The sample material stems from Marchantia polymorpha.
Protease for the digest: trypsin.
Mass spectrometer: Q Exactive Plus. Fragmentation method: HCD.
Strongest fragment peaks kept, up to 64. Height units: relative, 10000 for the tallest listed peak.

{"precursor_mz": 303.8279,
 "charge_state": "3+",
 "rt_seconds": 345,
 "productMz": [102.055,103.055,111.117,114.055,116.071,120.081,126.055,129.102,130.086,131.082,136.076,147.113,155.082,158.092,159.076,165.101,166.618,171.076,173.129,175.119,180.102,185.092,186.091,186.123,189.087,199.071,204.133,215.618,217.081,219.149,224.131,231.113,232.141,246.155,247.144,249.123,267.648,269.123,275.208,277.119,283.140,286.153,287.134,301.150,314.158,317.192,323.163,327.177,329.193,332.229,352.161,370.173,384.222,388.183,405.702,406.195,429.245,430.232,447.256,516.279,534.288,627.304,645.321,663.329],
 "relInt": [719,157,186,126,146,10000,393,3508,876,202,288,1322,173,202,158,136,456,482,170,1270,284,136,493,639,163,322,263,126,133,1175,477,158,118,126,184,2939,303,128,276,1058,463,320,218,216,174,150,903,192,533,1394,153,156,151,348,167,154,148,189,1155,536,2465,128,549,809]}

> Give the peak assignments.
| m/z | ion |
|---|---|
| 147.113 | y1 |
| 275.208 | y2 |
| 332.229 | y3 |
| 166.618 | y3++ |
| 447.256 | y4 |
| 224.131 | y4++ |
| 534.288 | y5 |
| 267.648 | y5++ |
| 663.329 | y6 |
| 405.702 | y7++ |
| 247.144 | b2 |
| 129.102 | y1-H2O |
| 130.086 | y1-NH3 |
| 429.245 | y4-H2O |
| 430.232 | y4-NH3 |
| 215.618 | y4-NH3++ |
| 516.279 | y5-H2O |
| 645.321 | y6-H2O |
| 323.163 | y6-H2O++ |
| 219.149 | a2 |
| 186.123 | internal GK |
| 189.087 | internal ES-CO |
| 199.071 | internal ES-H2O |
| 217.081 | internal ES |
| 249.123 | internal FE-CO |
| 277.119 | internal FE |
| 301.150 | internal N[+0.9840]GK |
| 388.183 | internal SN[+0.9840]GK |
| 102.055 | imm(E) |
| 120.081 | imm(F) |

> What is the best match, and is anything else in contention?
VFESN[+0.9840]GKK, probability 0.99

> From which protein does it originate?
RRM domain-containing protein (AXG93_3040s1210, A0A176W113), residues 525 to 532; it is shared, with other genes numbering 1.